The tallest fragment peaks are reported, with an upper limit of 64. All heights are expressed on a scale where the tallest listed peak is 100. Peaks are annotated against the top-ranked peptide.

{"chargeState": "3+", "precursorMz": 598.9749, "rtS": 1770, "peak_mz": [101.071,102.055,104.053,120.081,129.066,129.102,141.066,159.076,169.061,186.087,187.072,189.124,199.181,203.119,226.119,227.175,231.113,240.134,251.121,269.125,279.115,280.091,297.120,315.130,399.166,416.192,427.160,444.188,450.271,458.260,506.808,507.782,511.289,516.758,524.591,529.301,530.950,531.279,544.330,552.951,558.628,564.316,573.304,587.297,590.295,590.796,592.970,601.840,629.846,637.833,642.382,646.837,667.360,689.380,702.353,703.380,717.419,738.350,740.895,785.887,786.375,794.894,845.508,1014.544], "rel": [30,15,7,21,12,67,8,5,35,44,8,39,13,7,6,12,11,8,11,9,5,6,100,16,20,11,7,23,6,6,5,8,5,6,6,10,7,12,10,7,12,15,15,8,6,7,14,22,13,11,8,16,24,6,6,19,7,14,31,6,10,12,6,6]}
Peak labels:
- 297.120: b3-H2O+
- 186.087: int GQ
- 189.124: y2+
- 169.061: b2-H2O+
- 740.895: y13++
- 101.071: imm Q
- 667.360: y12++
- 444.188: b4-H2O+
- 601.840: y11++
- 120.081: imm F
- 315.130: b3+
- 102.055: a1+
- 738.350: b13-H2O++
- 592.970: precursor-H2O+++
- 199.181: int LL-CO
- 227.175: int LL
- 794.894: b14-H2O++
- 251.121: int FM-CO
- 544.330: y10++
- 187.072: b2+
- 717.419: y7+
- 104.053: imm M
- 458.260: int SEKL
- 845.508: y8+
- 159.076: a2+
- 279.115: int FM
Leading candidate: EGQFMDNKKASEKLLG [99%]
Elemental formula: C77H127N21O26S | Theoretical neutral mass: 1793.8982 Da | Intensity explained: 57% | Bonds covered: 8 of 15 | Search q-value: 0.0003 | Order not shown by the fragments: E1-G2, N7-K8, A10-L14, L15-G16

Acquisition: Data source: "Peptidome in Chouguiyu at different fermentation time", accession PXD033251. The sample is from Siniperca chuatsi. The study profiles the peptidome of Chouguiyu, a traditional fermented mandarin fish, after 0, 4 and 8 days of fermentation, with three samples per time point. It aims to identify ACE inhibitory peptides, their precursor proteins, and the microbes whose proteases may form them. Sample conditions: material: fermented fish (Chouguiyu); treatment: spontaneous fermentation; time: 8 days fermentation; extract: peptide extract (0.01 M HCl, ethanol deproteinised). Digestion enzyme: none used. Fragmentation: HCD; instrument: Q Exactive HF.